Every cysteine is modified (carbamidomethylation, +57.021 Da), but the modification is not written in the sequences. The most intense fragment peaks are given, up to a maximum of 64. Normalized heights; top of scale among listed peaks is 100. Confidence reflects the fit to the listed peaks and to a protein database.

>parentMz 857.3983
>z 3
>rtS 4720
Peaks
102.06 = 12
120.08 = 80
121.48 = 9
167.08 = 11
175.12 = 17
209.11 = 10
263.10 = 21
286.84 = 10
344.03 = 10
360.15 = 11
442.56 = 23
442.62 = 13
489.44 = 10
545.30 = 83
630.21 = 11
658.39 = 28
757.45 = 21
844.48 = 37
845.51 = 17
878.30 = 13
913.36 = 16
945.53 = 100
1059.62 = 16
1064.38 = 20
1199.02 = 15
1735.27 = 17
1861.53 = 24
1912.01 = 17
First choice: FDAEGNEDADFETAITSVLPSSVR
Match probability: 0.90
Not ruled out: none close
Modifications: none
Elemental formula: C110H168N28O43
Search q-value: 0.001
Measured neutral mass: 2569.173 Da
Order taken from the database: F1-D2, A3-D10, F11-I15, P20-V23
Identified fragments:
E immonium	102.06
F immonium	120.08
y1	175.12
b2	263.10
y5	545.30
y6	658.39
y7	757.45
y8	844.48
y9	945.53
b10	1064.38

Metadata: The sample: material: cell pellet. Protein cleavage by trypsin. Which instrument? Q Exactive.